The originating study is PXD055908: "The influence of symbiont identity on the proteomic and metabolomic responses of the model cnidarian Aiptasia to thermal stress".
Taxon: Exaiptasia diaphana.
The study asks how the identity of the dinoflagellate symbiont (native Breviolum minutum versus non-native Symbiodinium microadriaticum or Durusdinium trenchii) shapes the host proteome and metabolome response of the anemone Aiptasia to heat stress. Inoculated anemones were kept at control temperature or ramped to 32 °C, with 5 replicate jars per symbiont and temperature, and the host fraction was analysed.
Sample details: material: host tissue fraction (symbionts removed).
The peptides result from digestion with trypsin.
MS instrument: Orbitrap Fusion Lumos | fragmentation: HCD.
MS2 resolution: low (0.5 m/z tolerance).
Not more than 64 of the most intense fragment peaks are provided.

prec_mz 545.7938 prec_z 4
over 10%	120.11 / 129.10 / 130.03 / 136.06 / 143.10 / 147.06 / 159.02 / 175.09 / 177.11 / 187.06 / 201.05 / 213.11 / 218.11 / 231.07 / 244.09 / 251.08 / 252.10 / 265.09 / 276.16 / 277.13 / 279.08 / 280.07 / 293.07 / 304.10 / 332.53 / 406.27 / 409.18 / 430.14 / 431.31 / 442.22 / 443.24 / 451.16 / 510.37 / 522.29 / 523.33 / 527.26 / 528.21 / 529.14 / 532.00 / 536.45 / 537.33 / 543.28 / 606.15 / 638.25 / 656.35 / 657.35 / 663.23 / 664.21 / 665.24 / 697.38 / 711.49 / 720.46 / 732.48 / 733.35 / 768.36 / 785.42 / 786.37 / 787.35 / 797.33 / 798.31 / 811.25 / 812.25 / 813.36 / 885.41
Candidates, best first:
- KDVVIGEETFYLDKIPDAK (0.99)
Modifications: none
Chemical formula: C100H158N22O32
Calculated monoisotopic mass: 2179.1413 Da
Explained intensity: 29%
Residues whose order the peaks leave open: K1-D2, I5-E7, T9-F10, Y11-L12, D13-K14, P16-D17
Identified fragments: [(147.06, "y1"), (218.11, "y2"), (430.14, "y4"), (543.28, "y5"), (786.37, "y7"), (532.00, "y9 2+"), (656.35, "y11 2+"), (720.46, "y12 2+"), (244.09, "b2"), (442.22, "b4"), (129.10, "y1-H2O"), (201.05, "y2-NH3"), (768.36, "y7-H2O"), (537.33, "b5-H2O"), (120.11, "immonium F"), (136.06, "immonium Y"), (443.24, "b4 13C"), (787.35, "y7 13C")]